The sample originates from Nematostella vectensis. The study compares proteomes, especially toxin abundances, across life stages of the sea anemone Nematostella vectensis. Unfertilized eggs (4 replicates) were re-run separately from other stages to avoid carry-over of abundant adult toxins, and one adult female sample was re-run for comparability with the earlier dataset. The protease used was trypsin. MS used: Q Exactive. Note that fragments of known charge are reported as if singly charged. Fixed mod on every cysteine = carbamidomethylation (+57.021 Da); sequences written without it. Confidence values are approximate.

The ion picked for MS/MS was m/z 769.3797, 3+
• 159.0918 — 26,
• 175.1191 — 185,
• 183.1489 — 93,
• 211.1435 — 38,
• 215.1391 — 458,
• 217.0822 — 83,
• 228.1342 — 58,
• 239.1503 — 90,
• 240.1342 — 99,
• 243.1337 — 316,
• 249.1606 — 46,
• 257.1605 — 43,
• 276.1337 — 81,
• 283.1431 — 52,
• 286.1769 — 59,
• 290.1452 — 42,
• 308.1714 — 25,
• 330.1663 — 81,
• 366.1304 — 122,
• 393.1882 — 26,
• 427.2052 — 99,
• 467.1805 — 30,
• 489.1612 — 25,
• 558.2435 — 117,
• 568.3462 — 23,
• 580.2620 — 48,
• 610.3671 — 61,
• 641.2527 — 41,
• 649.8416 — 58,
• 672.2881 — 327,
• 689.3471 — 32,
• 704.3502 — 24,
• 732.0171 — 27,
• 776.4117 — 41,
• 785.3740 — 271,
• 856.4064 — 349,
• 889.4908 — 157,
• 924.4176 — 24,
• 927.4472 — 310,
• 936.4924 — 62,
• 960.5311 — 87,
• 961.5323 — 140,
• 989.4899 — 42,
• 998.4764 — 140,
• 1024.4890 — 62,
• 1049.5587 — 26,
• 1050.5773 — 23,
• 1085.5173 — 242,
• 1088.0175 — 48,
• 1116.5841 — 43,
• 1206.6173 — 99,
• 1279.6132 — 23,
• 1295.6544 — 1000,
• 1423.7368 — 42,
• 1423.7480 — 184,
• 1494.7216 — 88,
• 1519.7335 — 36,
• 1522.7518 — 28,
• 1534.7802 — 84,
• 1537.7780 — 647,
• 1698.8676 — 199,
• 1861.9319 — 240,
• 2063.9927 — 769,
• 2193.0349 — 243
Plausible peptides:
1. IESDYFQKPISAAALNMHDR: 99%
Mods: none
Monoisotopic mass: 2305.1161 Da
Precursor error: +0.5 ppm
Intensity explained: 72%
Bonds covered: 18 of 19
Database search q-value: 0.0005
From protein: Uncharacterized protein (NEMVEDRAFT_v1g245614, A7SJ78)
Observed mass: 2305.117 Da
Residues the ladder does not order: P9-I10
Peak labels:
175.1191	y1
183.1489	int. PI-CO
211.1435	int. PI
215.1391	a2
217.0822	int. ES
228.1342	int. LN
243.1337	b2
257.1605	int. QK
276.1337	int. FQ
290.1452	y2
330.1663	b3
366.1304	int. SDY
393.1882	y6^2+
427.2052	y3
558.2435	y4
672.2881	y5
776.4117	y14^2+
785.3740	y6
856.4064	y7
927.4472	y8
998.4764	y9
1085.5173	y10
1088.0175	y19-H2O^2+
1295.6544	y12
1423.7480	y13
1534.7802	y14-NH3
1698.8676	y15
1861.9319	y16
2063.9927	y18
2193.0349	y19